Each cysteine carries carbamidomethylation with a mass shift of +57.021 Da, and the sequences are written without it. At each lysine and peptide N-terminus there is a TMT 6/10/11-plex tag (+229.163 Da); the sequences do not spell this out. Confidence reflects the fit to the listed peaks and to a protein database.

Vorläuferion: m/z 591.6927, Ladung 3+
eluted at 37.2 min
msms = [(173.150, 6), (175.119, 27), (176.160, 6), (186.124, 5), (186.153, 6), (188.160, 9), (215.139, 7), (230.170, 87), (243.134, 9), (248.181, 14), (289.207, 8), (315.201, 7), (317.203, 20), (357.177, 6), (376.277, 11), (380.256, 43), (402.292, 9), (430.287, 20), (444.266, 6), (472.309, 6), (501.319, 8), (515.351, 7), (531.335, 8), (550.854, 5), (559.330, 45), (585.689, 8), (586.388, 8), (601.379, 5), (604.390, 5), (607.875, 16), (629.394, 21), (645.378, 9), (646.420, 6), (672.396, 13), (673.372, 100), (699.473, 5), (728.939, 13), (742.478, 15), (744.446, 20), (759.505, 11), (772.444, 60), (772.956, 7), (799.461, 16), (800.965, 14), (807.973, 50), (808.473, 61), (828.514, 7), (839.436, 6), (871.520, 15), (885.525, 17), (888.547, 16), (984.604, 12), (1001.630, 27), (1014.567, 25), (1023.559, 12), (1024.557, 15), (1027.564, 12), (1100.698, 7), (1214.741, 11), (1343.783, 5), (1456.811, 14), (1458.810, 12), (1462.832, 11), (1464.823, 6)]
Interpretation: SLENVLEINKR
Confidence in the match: 99%
Mods: only the fixed ones | Calculated mass: 1772.0562 Da | Bond coverage: 9 of 10 | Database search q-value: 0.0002 | Observed mass: 1772.056 Da
Ion assignments: {"y1": 175.119, "y3": 646.420, "y4": 759.505, "y4^2+": 380.256, "y5": 888.547, "y6": 1001.630, "y6^2+": 501.319, "y7": 1100.698, "y7^2+": 550.854, "y8": 1214.741, "y8^2+": 607.875, "y9": 1343.783, "y9^2+": 672.396, "y10^2+": 728.939, "b1": 317.203, "b2": 430.287, "b3": 559.330, "b4": 673.372, "b5": 772.444, "b6": 885.525, "b7": 1014.567, "y2-17": 515.351, "y3-17": 629.394, "y3-17^2+": 315.201, "y4-17": 742.478, "y5-17": 871.520, "y6-17": 984.604, "a1": 289.207, "a2": 402.292, "a3": 531.335, "a4": 645.378, "a5": 744.446, "prec-18^3+": 585.689, "internal LE-28": 215.139, "internal LE": 243.134, "internal LEN": 357.177, "internal NK": 472.309, "whole tag": 230.170}

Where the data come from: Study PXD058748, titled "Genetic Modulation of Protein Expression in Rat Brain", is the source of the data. In terms of species, the sample is from Rattus norvegicus. Conditions of this sample: material: whole brain. Protease: trypsin. MS2 spectra: HCD, acquired on Orbitrap Fusion.